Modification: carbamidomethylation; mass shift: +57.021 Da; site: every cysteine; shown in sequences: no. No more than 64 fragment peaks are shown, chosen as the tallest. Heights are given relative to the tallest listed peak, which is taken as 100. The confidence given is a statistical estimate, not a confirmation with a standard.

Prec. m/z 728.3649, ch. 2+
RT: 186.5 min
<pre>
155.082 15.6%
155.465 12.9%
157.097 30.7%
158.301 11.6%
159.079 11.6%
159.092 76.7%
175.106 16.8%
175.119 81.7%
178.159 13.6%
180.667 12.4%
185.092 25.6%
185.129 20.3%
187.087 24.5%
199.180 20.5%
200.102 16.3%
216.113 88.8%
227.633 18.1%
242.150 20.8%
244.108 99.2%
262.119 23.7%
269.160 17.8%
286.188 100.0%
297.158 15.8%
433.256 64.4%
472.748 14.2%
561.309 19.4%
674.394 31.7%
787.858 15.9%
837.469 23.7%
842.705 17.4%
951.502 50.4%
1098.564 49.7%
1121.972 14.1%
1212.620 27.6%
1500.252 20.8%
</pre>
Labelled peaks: immonium W 159.092 | a2 216.113 | internal LQ 242.150 | b2 244.108 | internal NF 262.119 | y2-NH3 269.160 | y2 286.188 | y3 433.256 | y4 561.309 | y5 674.394 | y6 837.469 | y7 951.502 | y8 1098.564 | y9 1212.620
Candidates: {"GWNFNYLQFPR(+14.02)": "75%"}
Precursor neutral mass: 1454.715 Da

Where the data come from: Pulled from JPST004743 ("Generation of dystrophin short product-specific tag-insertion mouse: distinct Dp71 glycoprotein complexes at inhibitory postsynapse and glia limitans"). The analysed material came from Mus musculus. The digest was prepared with trypsin. Setup: Q Exactive, HCD.